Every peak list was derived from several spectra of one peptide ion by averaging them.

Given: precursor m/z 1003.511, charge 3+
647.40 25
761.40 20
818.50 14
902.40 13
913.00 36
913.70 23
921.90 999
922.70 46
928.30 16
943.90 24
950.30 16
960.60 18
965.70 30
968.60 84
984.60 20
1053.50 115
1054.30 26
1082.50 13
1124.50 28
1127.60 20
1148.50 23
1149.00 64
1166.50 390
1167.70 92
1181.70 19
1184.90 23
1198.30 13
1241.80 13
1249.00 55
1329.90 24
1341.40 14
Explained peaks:
647.40,y6
761.40,y7
921.90,y17 2+
1249.00,y23 2+
1053.50,b10
1166.50,b11
1124.50,b21 2+
913.00,y17-H2O 2+
1054.30,b10 M+1
1167.70,b11 M+1
Top candidate: DLVALSNLNILPPDTSNNENLNPTSNTK, probability 0.90
Bond coverage: 5 of 27 | Species: Schizosaccharomyces pombe | Residues the ladder does not order: D1-L5, S6-I10, P12-L21, P23-K28

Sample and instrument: The sample comes from Schizosaccharomyces pombe. How were the ions fragmented? By CID. The fragment scans are low resolution (about ±0.5 m/z).